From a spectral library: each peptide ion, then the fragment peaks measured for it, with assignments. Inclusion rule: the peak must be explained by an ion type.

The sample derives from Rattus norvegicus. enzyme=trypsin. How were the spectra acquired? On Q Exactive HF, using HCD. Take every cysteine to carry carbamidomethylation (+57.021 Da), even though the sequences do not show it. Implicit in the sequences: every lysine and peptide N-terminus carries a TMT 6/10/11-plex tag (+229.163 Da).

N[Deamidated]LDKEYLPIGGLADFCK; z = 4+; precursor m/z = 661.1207
120.081 46 immonium F
136.076 28 immonium Y
230.171 56 intact tag
325.188 13 int PIGG
342.194 12 y3++
345.199 21 b1
376.275 100 y1
458.283 36 b2
530.309 15 b5++
536.306 66 y2
573.308 69 b3
611.839 23 b6++
668.383 83 b7++
683.374 25 y3
773.450 19 b9++
798.403 29 y4
830.472 61 b11++
869.442 19 y5
980.049 11 b14++
980.555 16 b14++ isotope
Match confidence: firm

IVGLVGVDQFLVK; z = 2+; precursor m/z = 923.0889
120.081 29 immonium F
230.171 80 intact tag
315.263 26 a1
343.255 79 b1
376.277 100 y1
442.322 49 b2
475.343 33 y2
499.347 23 b3
588.435 28 y3
612.429 61 b4
711.505 59 b5
735.500 14 y4
768.525 24 b6
863.558 43 y5
867.599 14 b7
978.582 20 y6
982.616 37 b8
1117.659 14 y8-NH3
1134.669 48 y8
1233.750 21 y9
1370.834 13 b11
1403.866 27 y11
1469.908 15 b12
1470.908 16 b12 isotope
1502.926 24 y12
Match confidence: firm